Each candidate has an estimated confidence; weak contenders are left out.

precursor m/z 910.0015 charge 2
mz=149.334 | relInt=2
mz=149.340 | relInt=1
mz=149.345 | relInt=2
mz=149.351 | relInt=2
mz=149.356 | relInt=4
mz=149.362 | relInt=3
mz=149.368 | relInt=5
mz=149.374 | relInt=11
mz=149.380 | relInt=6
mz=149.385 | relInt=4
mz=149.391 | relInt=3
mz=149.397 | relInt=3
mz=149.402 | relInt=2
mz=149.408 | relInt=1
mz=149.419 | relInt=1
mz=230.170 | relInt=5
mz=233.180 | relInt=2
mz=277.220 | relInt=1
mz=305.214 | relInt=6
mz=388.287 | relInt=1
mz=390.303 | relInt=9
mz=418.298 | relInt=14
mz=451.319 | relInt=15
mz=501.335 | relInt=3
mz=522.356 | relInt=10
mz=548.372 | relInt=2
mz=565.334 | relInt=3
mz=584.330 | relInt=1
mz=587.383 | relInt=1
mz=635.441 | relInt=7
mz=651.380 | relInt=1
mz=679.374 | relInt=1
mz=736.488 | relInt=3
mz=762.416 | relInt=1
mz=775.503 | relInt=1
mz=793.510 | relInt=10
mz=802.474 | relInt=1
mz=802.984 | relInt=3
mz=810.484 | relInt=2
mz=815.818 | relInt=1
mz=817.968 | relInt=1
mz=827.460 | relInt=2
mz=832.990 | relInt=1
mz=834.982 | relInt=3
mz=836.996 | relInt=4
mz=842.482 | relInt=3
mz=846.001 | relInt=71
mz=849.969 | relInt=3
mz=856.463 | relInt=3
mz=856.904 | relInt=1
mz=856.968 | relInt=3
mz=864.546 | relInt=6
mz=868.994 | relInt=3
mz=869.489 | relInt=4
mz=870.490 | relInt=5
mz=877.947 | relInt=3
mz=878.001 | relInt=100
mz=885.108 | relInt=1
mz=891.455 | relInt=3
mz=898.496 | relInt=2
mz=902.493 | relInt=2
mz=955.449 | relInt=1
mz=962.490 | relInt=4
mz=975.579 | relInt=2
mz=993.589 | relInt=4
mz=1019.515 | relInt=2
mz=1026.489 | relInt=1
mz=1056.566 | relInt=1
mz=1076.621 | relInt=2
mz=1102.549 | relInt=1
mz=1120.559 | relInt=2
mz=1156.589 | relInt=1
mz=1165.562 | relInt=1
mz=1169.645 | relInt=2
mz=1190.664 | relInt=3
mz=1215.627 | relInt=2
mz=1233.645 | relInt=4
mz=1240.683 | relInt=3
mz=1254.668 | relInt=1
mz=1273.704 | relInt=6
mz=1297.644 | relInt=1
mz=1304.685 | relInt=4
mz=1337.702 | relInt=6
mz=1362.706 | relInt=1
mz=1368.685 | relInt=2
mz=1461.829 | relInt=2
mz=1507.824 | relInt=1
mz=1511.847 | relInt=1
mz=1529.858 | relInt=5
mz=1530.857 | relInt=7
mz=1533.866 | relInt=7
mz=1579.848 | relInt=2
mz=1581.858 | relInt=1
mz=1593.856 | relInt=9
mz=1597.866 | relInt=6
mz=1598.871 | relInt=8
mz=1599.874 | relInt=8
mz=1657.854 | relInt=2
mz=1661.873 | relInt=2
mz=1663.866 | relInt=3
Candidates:
1) [TMTpro]-IM[Oxidation]NM[Oxidation]EAGTLAK[TMTpro] - very high, 99%
Monoisotopic mass: 1817.9876 Da
Share of listed intensity explained: 46%
Bond coverage: 10 of 10
Protein: Medium-chain acyl-CoA ligase ACSF2, mitochondrial (ACSF2, Q96CM8)
Order not shown by the fragments: none
Ions assigned: 305.214 = whole tag, 390.303 = a1, 418.298 = b1, 451.319 = y1, 501.335 = b2-64, 522.356 = y2, 565.334 = b2, 635.441 = y3, 651.380 = a3, 679.374 = b3, 736.488 = y4, 762.416 = b4-64, 775.503 = y5-18, 793.510 = y5, 864.546 = y6, 878.001 = precursor-64^2, 891.455 = b5-64, 955.449 = b5, 962.490 = b6-64, 975.579 = y7-18, 993.589 = y7, 1019.515 = b7-64, 1026.489 = b6, 1076.621 = y8-64, 1120.559 = b8-64, 1190.664 = y9-64, 1233.645 = b9-64, 1254.668 = y9, 1297.644 = b9, 1304.685 = b10-64, 1337.702 = y10-64, 1368.685 = b10

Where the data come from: Sample: Homo sapiens. The study asks how threonine and the tRNA t6A-modifying enzyme YRDC support elevated translation in glioblastoma stem cells. Proteomes of patient-derived glioblastoma stem cells grown in control or threonine-altered medium were compared using multiplexed TMTpro labelling. Sample details: strain: GSC456; material: glioblastoma stem cells; health: glioblastoma; fraction: 04. Enzyme: trypsin. Fragmentation was carried out by HCD, with Orbitrap Fusion Lumos as the instrument.